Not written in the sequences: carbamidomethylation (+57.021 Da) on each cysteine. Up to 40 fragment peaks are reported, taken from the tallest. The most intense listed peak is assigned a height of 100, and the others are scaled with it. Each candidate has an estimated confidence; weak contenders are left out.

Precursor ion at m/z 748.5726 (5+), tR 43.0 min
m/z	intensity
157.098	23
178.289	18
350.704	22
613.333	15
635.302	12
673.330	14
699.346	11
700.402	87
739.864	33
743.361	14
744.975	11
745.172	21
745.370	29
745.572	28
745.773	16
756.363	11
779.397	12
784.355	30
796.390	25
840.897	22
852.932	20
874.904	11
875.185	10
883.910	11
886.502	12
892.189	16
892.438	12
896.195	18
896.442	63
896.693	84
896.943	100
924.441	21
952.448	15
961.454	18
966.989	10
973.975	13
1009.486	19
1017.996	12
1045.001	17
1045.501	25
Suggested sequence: GVSFEIEHVEKDNPPQDLIDLNPNQSVPTLVDR, carrying an aluminium ion in place of three protons (+23.958 Da) at an undetermined site
Estimated confidence: 40%
Alternatives: something unlisted 60%
Identified fragments:
y(6) 700.402
y(6) 2+ 350.704
y(8) 886.502
y(11) 2+ 613.333
y(14) 2+ 796.390
y(15) 2+ 852.932
y(17) 2+ 966.989
b(2) 157.098
b(17) 2+ 961.454
b(18) 2+ 1017.996
b(17)-H2O 2+ 952.448
b(18)-NH3 2+ 1009.486
prec-H2O 5+ 744.975
prec-NH3 5+ 745.172
prec-NH3 5+ isotope 745.370
prec-NH3 5+ 2nd isotope 745.572
prec-NH3 5+ 3rd isotope 745.773

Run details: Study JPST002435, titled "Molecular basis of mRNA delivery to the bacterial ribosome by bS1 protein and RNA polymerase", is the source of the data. The sample was obtained from Escherichia coli. Sample details: fraction: peptide SEC fraction 5. Peptides were produced with trypsin as the protease. Precursors were fragmented using HCD; instrument: Orbitrap Fusion Lumos.